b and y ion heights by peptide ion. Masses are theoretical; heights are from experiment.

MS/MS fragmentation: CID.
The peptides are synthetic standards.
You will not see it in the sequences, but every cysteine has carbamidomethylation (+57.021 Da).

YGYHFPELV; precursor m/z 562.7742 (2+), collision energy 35
221.092 9 b2
231.170 156 y2
261.111 2 b4++
360.213 8 y3
371.200 2 y6++
383.171 7 b6++
384.155 7 b3
447.693 81 b7++
452.732 3 y7++
457.266 143 y4
481.243 28 y8++
504.235 999 b8++
521.214 76 b4
604.334 70 y5
668.283 187 b5
741.393 10 y6
765.336 25 b6
894.378 393 b7
904.456 17 y7
961.478 15 y8
1007.462 453 b8

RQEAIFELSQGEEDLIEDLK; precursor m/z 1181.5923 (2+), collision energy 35
375.224 108 y3
414.210 82 b3
485.247 99 b4
504.266 127 y4
598.331 248 b5
617.350 121 y5
630.323 13 b11++
730.435 621 y6
745.399 463 b6
759.365 196 b13++
809.396 29 y14++
816.879 48 b14++
845.461 113 y7
873.421 183 b15++
874.442 999 b7
882.931 22 y15++
929.963 90 b16++
939.473 23 y16++
974.504 365 y8
987.526 984 b8
994.484 131 b17++
1039.512 88 y18++
1051.997 122 b18++
1074.558 415 b9
1103.542 96 y19++
1103.547 96 y9
1108.540 16 b19++
1160.568 304 y10
1202.616 466 b10
1259.638 126 b11
1288.627 60 y11
1375.659 371 y12
1388.680 415 b12
1488.743 306 y13
1517.723 455 b13
1617.785 117 y14
1632.750 906 b14
1745.834 420 b15
1764.854 134 y15
1858.918 391 b16
1877.938 61 y16
1948.975 31 y17
1987.961 215 b17

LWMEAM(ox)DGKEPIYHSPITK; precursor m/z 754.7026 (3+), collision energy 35
248.160 13 y2
273.168 15 y5++
300.171 148 b2
341.698 22 y6++
361.245 8 y3
423.229 44 y7++
431.211 16 b3
458.297 34 y4
479.771 11 y8++
528.298 153 y9++
539.738 16 b9++
545.329 84 y5
560.254 23 b4
592.819 10 y10++
604.260 27 b10++
631.291 20 b5
652.786 32 b11++
656.867 35 y11++
682.388 125 y6
685.377 160 y12++
709.328 36 b12++
742.891 84 y13++
778.326 16 b6
790.860 12 b13++
816.409 55 y14++
845.452 154 y7
851.927 191 y15++
859.389 63 b14++
893.353 68 b7
902.905 32 b15++
916.448 209 y16++
950.375 192 b8
951.432 77 b16++
958.536 65 y8
981.969 999 y17++
1007.974 26 b17++
1055.588 82 y9
1075.008 91 y18++
1078.470 29 b9
1184.631 17 y10
1207.512 83 b10
1369.747 17 y12
1417.649 16 b12
1484.774 3 y13
1580.712 12 b13
1717.771 1 b14

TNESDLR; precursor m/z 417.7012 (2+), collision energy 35
175.119 243 y1
216.098 458 b2
288.203 704 y2
310.156 63 y5++
345.140 331 b3
367.177 157 y6++
403.230 521 y3
432.173 71 b4
490.262 539 y4
547.199 399 b5
619.305 999 y5
660.284 68 b6
733.348 46 y6

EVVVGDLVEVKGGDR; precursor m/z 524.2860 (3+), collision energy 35
174.087 1 y3++
175.119 2 y1
229.118 14 b2
266.646 13 y5++
290.146 1 y2
316.180 10 y6++
328.187 10 b3
347.167 3 y3
404.189 8 y4
427.255 8 b4
430.235 22 y8++
484.277 3 b5
486.777 90 y9++
532.284 1 y5
544.291 28 y10++
572.801 999 y11++
584.335 1 b11++
599.304 1 b6
612.845 1 b12++
622.336 206 y12++
631.352 2 y6
641.356 3 b13++
671.870 99 y13++
698.870 2 b14++
712.388 2 b7
721.404 1 y14++
760.395 1 y7
811.456 1 b8
859.463 1 y8
940.499 1 b9
972.547 1 y9
1039.567 1 b10
1087.574 1 y10

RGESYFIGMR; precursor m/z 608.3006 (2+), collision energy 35
175.119 163 y1
214.130 66 b2
297.138 7 b5++
306.159 66 y2
312.170 50 y5++
343.172 370 b3
363.181 148 y3
370.672 32 b6++
427.214 57 b7++
430.204 105 b4
437.218 36 y7++
455.725 55 b8++
476.265 186 y4
501.739 75 y8++
530.250 81 y9++
593.268 416 b5
623.333 227 y5
740.336 703 b6
786.397 258 y6
853.420 999 b7
873.429 863 y7
910.442 815 b8
1002.471 235 y8
1041.482 781 b9
1059.493 935 y9

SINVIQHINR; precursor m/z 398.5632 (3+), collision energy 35
175.119 2 y1
201.123 88 b2
270.156 4 y4++
289.162 4 y2
315.166 12 b3
334.185 11 y5++
390.727 53 y6++
402.246 1 y3
414.235 11 b4
440.262 52 y7++
453.264 1 b8++
497.283 999 y8++
510.285 1 b9++
527.319 1 b5
539.305 3 y4
553.825 6 y9++
655.377 1 b6
667.363 3 y5
780.448 4 y6
792.436 1 b7
879.516 1 y7